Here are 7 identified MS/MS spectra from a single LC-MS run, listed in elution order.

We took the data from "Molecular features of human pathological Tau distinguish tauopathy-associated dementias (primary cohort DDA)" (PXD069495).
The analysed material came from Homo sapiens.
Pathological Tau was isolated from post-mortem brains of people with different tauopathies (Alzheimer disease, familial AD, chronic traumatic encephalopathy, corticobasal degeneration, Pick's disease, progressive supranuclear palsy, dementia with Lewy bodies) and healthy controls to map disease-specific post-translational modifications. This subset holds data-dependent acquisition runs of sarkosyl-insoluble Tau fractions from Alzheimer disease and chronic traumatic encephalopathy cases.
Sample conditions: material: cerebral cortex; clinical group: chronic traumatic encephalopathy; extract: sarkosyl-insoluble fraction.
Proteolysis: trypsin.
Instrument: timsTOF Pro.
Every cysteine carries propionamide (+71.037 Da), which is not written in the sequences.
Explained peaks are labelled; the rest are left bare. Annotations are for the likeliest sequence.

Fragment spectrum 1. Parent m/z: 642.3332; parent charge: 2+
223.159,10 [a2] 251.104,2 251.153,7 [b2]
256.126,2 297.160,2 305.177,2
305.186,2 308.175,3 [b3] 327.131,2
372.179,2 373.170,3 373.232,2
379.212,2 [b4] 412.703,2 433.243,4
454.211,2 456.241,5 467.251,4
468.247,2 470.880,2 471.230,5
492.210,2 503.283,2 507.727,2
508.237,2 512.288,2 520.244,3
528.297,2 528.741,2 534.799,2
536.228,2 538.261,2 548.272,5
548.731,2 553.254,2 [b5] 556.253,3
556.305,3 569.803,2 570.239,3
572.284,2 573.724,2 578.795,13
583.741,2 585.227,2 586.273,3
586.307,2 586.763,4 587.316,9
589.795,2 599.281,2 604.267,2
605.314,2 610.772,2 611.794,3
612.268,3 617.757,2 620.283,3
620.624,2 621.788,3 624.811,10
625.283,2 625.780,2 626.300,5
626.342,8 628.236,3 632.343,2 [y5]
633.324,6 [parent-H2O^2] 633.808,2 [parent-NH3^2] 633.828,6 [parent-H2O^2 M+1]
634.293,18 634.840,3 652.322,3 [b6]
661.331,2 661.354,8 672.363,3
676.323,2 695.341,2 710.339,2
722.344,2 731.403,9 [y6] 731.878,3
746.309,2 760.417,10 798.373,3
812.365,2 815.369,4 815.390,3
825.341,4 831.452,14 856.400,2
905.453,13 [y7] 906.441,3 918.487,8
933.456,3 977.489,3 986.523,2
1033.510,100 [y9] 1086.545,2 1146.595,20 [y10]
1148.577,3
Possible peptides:
1) HIGACVENTLR (0.99)
Monoisotopic mass: 1282.6452 Da | Precursor error: +5.2 ppm | Bonds covered: 6 of 10 | Order taken from the database: E7-R11

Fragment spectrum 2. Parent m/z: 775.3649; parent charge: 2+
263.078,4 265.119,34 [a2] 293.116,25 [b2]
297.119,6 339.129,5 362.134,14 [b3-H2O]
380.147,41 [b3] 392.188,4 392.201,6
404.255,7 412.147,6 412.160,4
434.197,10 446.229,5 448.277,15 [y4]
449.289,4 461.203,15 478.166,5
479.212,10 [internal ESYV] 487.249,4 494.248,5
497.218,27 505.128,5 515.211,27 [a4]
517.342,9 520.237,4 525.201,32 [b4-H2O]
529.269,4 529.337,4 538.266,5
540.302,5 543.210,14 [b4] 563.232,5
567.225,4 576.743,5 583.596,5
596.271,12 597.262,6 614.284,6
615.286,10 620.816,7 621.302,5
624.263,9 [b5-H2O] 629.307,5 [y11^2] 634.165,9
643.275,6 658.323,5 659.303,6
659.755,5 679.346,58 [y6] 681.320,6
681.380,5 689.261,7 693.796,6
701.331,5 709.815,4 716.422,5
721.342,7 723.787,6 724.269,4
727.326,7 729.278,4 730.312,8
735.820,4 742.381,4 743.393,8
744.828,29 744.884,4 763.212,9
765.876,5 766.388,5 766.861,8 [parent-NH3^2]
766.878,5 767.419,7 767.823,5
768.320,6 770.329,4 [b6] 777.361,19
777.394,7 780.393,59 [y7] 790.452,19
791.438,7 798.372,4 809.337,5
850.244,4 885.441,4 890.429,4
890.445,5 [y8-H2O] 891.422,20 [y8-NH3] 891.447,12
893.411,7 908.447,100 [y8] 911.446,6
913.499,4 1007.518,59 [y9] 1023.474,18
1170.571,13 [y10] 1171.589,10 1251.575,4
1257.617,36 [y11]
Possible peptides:
1) YESYVQTGCTSLK (0.99)
Monoisotopic mass: 1548.7130 Da | Precursor error: +1.4 ppm | Bonds covered: 7 of 12 | Order taken from the database: Y1-E2, G8-C9, T10-K13

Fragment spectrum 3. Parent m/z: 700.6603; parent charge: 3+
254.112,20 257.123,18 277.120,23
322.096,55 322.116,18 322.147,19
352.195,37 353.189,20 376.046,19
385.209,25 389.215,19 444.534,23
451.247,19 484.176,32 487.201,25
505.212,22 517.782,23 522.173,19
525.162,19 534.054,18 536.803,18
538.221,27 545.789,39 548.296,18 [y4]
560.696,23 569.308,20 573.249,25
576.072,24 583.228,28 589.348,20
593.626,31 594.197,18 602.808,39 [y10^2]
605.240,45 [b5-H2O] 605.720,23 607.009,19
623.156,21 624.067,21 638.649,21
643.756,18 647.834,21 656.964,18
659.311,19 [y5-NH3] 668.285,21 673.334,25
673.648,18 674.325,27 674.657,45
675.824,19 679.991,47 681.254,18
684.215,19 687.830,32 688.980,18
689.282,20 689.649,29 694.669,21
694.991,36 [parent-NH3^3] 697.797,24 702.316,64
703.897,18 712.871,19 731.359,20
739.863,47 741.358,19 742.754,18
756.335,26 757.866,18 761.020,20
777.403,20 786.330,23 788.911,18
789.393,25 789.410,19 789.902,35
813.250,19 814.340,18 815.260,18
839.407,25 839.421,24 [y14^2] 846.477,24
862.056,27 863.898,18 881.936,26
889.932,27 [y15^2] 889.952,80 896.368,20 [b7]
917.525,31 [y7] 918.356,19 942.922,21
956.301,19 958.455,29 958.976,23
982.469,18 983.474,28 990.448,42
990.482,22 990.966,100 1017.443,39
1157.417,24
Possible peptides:
1) CM(ox)TTVSWDGDKLQCVQK (0.90)
Monoisotopic mass: 2098.9486 Da | Precursor error: +5.0 ppm | Bonds covered: 5 of 16 | Order taken from the database: C1-M2, T4-W7, D8-D10, K11-Q13, C14-K17

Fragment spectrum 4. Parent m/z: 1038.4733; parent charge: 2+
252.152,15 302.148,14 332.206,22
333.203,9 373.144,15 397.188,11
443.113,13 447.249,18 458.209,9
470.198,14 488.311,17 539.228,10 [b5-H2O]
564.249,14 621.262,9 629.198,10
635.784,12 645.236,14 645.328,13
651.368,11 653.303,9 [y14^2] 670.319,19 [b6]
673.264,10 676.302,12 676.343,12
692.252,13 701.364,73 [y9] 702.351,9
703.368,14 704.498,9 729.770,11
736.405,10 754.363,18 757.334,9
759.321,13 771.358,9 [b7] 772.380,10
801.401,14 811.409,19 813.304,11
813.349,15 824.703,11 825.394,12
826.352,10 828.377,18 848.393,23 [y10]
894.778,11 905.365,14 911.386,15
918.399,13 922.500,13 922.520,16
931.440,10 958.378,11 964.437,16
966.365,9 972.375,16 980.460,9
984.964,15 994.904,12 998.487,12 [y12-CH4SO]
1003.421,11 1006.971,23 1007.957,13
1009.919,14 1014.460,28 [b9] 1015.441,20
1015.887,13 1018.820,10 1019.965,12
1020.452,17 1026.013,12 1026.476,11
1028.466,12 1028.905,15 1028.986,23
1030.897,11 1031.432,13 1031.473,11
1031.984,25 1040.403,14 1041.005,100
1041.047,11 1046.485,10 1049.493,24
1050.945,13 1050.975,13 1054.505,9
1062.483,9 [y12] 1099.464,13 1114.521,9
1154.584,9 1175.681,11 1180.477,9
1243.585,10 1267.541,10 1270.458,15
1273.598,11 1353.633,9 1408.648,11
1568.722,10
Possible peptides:
1) SPWADLTNEVDM(ox)PGAGSAGGK (0.90)
Monoisotopic mass: 2074.9266 Da | Precursor error: +2.6 ppm | Bonds covered: 5 of 20 | Order taken from the database: S1-L6, N8-E9, V10-D11, P13-K21

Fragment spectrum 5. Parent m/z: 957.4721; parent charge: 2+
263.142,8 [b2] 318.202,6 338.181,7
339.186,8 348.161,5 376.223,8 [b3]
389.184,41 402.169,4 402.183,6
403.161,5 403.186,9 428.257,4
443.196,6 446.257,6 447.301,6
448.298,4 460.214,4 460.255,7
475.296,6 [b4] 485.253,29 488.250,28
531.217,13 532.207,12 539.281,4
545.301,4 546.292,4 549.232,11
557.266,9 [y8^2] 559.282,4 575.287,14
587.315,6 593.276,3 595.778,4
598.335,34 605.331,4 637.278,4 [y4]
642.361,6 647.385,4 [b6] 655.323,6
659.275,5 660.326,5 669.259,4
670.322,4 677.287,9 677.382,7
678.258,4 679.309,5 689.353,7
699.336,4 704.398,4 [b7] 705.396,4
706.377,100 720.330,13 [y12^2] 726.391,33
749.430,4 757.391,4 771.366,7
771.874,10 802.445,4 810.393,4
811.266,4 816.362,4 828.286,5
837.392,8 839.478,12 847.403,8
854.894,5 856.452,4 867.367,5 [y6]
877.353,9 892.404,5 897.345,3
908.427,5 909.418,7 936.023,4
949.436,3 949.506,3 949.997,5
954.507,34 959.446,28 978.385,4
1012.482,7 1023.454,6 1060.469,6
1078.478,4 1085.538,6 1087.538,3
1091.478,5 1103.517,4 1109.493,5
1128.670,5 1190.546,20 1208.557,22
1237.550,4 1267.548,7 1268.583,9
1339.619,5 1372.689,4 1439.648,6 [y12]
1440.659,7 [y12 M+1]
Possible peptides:
1) YVLVTAGPVFTEEM(ox)WR (0.90)
Monoisotopic mass: 1912.9393 Da | Precursor error: -5.1 ppm | Bonds covered: 8 of 15 | Order taken from the database: Y1-V2, T5-A6, V9-F10, T11-E12, E13-R16

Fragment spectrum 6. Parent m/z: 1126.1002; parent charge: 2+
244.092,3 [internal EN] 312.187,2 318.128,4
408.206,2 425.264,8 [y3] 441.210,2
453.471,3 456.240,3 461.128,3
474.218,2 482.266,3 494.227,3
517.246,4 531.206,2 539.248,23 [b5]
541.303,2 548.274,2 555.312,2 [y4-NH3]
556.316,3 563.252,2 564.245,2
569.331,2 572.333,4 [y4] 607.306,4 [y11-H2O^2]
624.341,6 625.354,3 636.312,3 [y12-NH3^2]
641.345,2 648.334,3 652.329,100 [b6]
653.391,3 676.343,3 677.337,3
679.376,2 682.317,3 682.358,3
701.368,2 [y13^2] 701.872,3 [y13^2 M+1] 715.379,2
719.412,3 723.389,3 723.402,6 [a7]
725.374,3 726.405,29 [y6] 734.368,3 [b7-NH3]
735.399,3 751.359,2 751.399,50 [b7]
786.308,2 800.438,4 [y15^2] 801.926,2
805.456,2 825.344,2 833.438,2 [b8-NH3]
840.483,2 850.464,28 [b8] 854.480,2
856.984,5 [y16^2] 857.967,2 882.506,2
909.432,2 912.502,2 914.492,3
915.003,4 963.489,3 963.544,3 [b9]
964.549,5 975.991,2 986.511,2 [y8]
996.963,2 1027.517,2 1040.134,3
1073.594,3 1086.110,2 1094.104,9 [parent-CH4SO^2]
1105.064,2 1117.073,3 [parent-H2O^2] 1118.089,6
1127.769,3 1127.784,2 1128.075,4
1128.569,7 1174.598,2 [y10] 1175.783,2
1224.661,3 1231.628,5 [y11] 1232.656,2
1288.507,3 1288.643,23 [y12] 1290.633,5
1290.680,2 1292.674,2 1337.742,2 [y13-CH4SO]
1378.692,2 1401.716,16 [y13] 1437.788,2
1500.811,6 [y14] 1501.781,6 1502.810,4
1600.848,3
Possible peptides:
1) (pyro)-QLAENLVVIGGTSM(ox)LPGFLHR (0.99)
Monoisotopic mass: 2250.1831 Da | Precursor error: +1.2 ppm | Bonds covered: 11 of 20 | Order taken from the database: Q1-N5, T12-S13, M14-L15, P16-G17, L19-R21

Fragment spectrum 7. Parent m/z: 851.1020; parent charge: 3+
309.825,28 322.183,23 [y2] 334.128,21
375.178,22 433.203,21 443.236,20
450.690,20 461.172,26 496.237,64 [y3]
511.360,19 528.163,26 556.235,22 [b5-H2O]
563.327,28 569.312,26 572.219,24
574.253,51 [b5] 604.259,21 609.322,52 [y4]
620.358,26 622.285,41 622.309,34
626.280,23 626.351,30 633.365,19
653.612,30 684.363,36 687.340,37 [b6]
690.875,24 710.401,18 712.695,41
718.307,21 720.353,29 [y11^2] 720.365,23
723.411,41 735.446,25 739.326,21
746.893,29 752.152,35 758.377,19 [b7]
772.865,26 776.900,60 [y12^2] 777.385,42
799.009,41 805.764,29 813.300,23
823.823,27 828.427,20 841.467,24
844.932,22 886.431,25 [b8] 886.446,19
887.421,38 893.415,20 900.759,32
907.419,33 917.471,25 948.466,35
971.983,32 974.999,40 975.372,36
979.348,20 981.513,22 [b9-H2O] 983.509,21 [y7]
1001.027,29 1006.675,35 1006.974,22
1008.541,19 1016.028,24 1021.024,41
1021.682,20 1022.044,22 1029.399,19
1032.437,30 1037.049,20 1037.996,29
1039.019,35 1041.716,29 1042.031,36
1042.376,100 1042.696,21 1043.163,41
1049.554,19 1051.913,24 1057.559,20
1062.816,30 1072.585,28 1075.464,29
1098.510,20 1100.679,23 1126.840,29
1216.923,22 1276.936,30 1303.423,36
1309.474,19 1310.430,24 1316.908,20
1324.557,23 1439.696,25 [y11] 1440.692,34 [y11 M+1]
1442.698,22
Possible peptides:
1) IEMAELAQILPTEENFLLCFR (0.99)
Monoisotopic mass: 2550.2862 Da | Precursor error: -0.8 ppm | Bonds covered: 10 of 20 | Order taken from the database: I1-E5, P11-E14, N15-L17, F20-R21